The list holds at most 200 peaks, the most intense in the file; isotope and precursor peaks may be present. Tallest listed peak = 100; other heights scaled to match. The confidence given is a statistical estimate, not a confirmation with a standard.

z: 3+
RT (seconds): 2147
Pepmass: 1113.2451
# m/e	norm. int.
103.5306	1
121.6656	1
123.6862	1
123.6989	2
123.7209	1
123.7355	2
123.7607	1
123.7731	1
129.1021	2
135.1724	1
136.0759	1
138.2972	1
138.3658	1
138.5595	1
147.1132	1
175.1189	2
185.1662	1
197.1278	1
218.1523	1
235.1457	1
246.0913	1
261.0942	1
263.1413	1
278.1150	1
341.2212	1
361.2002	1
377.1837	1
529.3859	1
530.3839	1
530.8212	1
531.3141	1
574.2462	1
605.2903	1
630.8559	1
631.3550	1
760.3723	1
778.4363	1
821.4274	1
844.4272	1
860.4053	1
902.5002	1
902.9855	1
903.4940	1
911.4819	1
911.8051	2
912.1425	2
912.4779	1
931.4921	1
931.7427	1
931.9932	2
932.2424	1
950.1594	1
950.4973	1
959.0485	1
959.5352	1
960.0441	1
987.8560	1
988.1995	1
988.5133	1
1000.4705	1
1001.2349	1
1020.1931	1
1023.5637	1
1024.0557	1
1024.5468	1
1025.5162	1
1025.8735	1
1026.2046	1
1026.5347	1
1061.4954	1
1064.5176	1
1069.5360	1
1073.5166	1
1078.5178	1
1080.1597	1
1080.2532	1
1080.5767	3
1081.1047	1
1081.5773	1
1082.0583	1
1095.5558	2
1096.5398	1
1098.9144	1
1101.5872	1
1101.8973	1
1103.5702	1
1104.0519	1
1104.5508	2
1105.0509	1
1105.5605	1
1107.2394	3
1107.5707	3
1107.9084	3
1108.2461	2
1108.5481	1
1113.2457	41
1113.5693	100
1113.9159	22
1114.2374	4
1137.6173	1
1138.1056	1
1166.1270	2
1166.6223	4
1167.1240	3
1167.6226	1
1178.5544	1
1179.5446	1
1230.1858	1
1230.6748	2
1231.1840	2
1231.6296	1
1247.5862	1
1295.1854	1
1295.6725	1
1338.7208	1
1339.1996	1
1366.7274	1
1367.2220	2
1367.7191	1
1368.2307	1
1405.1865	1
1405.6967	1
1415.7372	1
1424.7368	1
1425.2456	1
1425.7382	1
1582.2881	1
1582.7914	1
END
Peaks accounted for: nothing assigned
Shortlist: unassigned
Precursor neutral mass: 3336.713 Da

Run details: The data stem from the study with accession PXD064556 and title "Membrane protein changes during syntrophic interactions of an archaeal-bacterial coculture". Organisms in this study: Nitratidesulfovibrio vulgaris str. Hildenborough and Methanococcus maripaludis S2. Sample details: treatment: monoculture; material: whole cells; medium: CCMA medium, anaerobic, 37 °C; time: stationary phase. Proteins were cut into peptides with trypsin. The instrument was Orbitrap Exploris 480, and the fragmentation method was HCD.